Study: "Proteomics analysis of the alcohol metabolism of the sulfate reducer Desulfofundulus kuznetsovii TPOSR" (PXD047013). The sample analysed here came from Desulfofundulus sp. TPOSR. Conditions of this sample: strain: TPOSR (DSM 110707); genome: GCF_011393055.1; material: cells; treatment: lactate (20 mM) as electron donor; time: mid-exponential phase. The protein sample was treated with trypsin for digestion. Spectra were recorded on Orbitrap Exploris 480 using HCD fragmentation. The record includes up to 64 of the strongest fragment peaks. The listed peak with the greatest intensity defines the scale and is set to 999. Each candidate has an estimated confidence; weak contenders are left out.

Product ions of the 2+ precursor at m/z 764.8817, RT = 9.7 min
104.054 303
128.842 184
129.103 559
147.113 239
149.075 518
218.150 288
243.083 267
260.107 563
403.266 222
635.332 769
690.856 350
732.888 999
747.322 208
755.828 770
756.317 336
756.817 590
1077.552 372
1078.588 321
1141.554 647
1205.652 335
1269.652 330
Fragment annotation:
147.113  y(1)
218.150  y(2)
403.266  y(4)
1141.554  y(10)
1269.652  y(11)
635.332  y(11)^2+
260.107  b(2)
129.103  y(1)-H2O
1077.552  y(10)-CH4SO
1205.652  y(11)-CH4SO
243.083  b(2)-NH3
104.054  immonium M
Possible identities:
#1 MQKGEM[+15.9949]LYEGKAK, 90%
Formula: C65H109N17O21S2
Calculated monoisotopic mass: 1527.7425 Da
Precursor error: +4.1 ppm
Matched intensity: 53%
Cleavages seen: 5 of 12
Measured neutral mass: 1527.749 Da
Order taken from the database: M1-Q2, G4-E9, G10-K11